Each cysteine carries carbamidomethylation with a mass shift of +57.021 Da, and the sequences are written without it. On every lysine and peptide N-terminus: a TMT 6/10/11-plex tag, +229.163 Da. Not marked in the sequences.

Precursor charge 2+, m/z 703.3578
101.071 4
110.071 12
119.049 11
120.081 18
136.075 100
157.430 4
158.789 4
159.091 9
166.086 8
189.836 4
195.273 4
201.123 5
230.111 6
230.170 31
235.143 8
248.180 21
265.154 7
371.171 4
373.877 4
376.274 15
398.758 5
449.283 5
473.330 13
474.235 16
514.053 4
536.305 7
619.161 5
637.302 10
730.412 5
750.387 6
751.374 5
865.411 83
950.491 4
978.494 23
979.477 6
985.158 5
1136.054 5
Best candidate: EDYLDIYVF
Est. probability: 99%
Molecular formula: C65[13C]4H97N10[15N]O20
Monoisotopic mass: 1404.7016 Da
Precursor mass error: -0.4 ppm
Backbone bonds with an ion: 7 of 8
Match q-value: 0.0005
Protein's organism: Bos taurus
Peak labels:
136.08 → Y immonium
865.41 → b5+
230.17 → tag ion
978.49 → b6+
120.08 → F immonium
474.24 → b2+
637.30 → b3+
166.09 → y1+
265.15 → y2+
750.39 → b4+

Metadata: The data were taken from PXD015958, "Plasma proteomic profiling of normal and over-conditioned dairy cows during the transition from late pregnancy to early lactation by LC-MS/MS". The sample under study is from Bos taurus. Sample details: strain: Holstein; material: blood plasma. Enzymatic digestion was performed using trypsin. Acquisition was done on Q Exactive Plus.